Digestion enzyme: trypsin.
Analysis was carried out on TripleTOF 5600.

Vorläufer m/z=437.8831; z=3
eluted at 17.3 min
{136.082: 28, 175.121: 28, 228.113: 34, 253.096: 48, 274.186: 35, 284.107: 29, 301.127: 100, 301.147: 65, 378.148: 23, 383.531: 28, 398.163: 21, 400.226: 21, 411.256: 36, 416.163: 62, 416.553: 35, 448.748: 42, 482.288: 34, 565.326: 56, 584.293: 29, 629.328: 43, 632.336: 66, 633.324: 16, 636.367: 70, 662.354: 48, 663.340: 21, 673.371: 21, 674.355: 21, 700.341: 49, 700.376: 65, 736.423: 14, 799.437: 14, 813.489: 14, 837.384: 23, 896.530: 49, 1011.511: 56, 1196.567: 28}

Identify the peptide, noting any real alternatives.
YHDPVAM[+15.9949]AHVR (prob. 99%)

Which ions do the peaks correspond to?
136.082 (a1), 175.121 (y1), 274.186 (y2), 301.127 (b2), 383.531 (y10^3), 400.226 (y7^2), 411.256 (y3), 416.163 (b3), 416.553 (precursor-CH4SO^3), 448.748 (y8^2), 482.288 (y4), 565.326 (y5-CH4SO), 629.328 (y5), 636.367 (y6-CH4SO), 700.376 (y6), 799.437 (y7), 1011.511 (y9)